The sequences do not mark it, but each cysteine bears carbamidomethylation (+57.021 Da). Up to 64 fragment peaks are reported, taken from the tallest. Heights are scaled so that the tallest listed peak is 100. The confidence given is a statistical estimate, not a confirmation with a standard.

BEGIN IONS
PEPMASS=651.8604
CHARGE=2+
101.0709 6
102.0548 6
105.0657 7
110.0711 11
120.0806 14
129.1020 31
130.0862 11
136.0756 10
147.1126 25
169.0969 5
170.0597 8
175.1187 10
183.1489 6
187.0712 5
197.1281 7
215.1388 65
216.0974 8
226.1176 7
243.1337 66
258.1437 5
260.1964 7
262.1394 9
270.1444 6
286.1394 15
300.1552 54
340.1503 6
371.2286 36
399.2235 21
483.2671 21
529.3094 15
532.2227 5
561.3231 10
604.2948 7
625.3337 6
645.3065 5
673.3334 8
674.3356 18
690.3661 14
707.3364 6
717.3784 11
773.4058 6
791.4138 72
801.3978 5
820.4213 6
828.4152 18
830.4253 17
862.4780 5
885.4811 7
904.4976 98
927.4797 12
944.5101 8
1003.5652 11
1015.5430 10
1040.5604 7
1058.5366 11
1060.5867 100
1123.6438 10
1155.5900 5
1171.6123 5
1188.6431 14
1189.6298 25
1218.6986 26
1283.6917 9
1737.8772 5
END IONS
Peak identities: 147.1126 (y1), 260.1964 (y2), 561.3231 (y5), 690.3661 (y6), 791.4138 (y7), 904.4976 (y8), 1003.5652 (y9), 1060.5867 (y10), 1189.6298 (y11), 243.1337 (b2), 300.1552 (b3), 399.2235 (b4), 129.1020 (y1-H2O), 130.0862 (y1-NH3), 673.3334 (y6-NH3), 773.4058 (y7-H2O), 1171.6123 (y11-H2O), 215.1388 (a2), 371.2286 (a4), 187.0712 (int. EG), 286.1394 (int. EGV), 102.0548 (imm E)
Proposed sequence: IEGVITESDVLK, 0.99
PTMs: none; Precursor error: -1.2 ppm; Explained intensity: 64%; Bonds covered: 9 of 11; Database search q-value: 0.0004; From protein: Small heat shock protein (Nbshsp, A2A1W8); Residues: 70-81; Observed mass: 1301.706 Da; Order taken from the database: S8-V10

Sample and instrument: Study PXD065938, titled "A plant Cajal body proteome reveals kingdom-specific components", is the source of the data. The sample was taken from Nicotiana benthamiana. Protease: trypsin. The peak lists were processed by MaxQuant, which moves fragments of known charge to their 1+ m/z.